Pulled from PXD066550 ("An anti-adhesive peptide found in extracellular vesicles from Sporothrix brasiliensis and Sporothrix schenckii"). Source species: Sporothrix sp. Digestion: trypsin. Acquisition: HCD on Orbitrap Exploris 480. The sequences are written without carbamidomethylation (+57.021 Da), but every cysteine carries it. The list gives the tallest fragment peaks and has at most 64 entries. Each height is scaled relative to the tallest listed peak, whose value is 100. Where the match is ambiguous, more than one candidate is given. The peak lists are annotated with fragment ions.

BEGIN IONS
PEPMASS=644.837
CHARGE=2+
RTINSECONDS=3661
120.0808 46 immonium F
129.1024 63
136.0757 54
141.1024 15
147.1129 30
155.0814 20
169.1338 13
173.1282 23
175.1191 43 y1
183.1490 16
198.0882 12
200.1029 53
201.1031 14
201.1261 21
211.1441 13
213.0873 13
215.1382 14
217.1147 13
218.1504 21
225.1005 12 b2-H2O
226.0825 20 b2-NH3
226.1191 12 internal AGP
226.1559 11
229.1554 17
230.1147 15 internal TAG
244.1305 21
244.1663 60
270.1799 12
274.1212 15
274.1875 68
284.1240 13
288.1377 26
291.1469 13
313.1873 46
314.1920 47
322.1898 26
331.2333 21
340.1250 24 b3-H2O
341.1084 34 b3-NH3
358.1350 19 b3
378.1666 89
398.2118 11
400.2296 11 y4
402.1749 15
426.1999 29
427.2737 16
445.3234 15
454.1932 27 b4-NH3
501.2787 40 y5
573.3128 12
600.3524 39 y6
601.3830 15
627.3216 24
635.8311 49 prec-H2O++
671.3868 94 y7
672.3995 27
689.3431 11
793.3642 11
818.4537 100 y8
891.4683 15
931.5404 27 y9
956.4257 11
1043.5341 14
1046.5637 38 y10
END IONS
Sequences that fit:
1. QNDLFAVTAGPR, 0.99
Mods: none
Chemical formula: C56H89N17O18
Calculated mass: 1287.6571 Da
Bonds covered: 8 of 11
Observed mass: 1287.659 Da